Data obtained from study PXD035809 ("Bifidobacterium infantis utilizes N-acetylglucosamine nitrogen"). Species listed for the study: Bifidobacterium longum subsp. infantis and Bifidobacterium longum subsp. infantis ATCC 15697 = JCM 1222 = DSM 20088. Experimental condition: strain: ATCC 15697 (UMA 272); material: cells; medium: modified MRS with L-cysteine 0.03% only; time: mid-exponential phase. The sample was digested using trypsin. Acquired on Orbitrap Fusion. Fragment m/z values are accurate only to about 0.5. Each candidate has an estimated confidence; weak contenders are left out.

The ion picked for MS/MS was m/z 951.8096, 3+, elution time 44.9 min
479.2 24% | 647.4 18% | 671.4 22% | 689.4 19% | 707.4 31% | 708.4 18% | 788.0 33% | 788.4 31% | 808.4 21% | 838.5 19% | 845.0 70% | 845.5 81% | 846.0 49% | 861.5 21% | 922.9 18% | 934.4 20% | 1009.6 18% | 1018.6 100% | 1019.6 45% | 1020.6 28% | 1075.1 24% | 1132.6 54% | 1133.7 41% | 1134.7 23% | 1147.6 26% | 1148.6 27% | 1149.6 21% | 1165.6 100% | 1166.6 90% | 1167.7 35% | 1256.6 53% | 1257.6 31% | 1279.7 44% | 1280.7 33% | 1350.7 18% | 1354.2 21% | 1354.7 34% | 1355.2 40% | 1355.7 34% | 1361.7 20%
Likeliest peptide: TDILTYMNGGVPVAAAFNPLTDLSNMK
Confidence in the match: highly likely
Elemental formula: C126H201N31O40S2; Calculated mass: 2852.4089 Da; Precursor mass error: -0.7 ppm; Intensity explained: 64%; Species: Bifidobacterium longum; Order taken from the database: T1-M7, N8-G9, G10-V11, P12-V13, P19-L20, T21-L23, S24-M26
Fragment matches:
479.2 24% <y4> | 647.4 18% <unassigned> | 671.4 22% <unassigned> | 689.4 19% <b6-H2O or y6-H2O> | 707.4 31% <y6 or b6> | 708.4 18% <unassigned> | 788.0 33% <b16 2+> | 788.4 31% <unassigned> | 808.4 21% <y7> | 838.5 19% <b7> | 845.0 70% <y16 2+> | 845.5 81% <unassigned> | 846.0 49% <unassigned> | 861.5 21% <b17 2+> | 922.9 18% <y18 2+> | 934.4 20% <b8-H2O> | 1009.6 18% <b9> | 1018.6 100% <y9> | 1019.6 45% <y9 M+1> | 1020.6 28% <unassigned> | 1075.1 24% <unassigned> | 1132.6 54% <y10> | 1133.7 41% <y10 M+1> | 1134.7 23% <unassigned> | 1147.6 26% <b11-H2O> | 1148.6 27% <b11-NH3> | 1149.6 21% <b11-NH3 M+1> | 1165.6 100% <b11> | 1166.6 90% <b11 M+1> | 1167.7 35% <unassigned> | 1256.6 53% <unassigned> | 1257.6 31% <unassigned> | 1279.7 44% <y11> | 1280.7 33% <y11 M+1> | 1350.7 18% <y12> | 1354.2 21% <b26 2+> | 1354.7 34% <unassigned> | 1355.2 40% <unassigned> | 1355.7 34% <unassigned> | 1361.7 20% <b13>